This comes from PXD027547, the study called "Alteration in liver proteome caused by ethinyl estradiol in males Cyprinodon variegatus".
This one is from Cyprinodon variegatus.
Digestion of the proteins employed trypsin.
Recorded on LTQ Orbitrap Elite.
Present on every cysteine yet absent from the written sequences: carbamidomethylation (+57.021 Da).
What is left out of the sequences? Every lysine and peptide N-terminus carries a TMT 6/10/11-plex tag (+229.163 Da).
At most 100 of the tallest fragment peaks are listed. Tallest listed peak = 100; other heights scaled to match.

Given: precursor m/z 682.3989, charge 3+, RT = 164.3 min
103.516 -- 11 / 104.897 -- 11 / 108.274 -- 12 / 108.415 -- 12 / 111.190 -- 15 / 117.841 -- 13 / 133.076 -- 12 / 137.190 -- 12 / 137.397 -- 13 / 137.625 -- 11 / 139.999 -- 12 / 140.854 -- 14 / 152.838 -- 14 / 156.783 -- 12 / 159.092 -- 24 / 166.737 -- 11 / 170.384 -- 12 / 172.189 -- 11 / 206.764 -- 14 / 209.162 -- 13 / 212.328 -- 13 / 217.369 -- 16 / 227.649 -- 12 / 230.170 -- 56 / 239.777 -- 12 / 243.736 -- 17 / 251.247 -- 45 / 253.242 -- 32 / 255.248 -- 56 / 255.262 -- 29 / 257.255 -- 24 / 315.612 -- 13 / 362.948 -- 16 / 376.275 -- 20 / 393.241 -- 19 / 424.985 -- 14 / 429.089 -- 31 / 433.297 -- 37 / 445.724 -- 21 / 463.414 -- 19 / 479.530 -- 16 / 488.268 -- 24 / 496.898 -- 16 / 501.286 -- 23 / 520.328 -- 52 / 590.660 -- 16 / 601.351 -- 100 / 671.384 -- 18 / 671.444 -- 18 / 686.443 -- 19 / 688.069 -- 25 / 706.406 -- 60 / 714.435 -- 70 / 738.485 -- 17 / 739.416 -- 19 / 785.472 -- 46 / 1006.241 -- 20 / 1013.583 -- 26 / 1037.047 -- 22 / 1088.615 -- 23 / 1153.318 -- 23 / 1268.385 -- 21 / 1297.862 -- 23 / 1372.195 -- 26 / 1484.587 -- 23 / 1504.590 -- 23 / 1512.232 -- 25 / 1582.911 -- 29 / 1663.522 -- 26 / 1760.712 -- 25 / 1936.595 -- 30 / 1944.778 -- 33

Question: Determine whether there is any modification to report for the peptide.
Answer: No, there is none to report.

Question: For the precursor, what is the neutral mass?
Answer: Subtract 1.00728 from the m/z and multiply the result by 3: 2044.175 Da.

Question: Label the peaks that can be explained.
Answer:
159.092  imm(W)
230.170  whole tag
376.275  y1
433.297  y2
488.268  b3
520.328  y3
601.351  b4
686.443  a5
706.406  y4
714.435  b5
785.472  b6
1013.583  b8

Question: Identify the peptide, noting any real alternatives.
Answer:
- NSGIIAIDNVLWSGK | 0.99

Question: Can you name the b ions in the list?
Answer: b3, b4, b5, b6 and b8.

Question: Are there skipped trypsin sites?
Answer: The peptide contains none.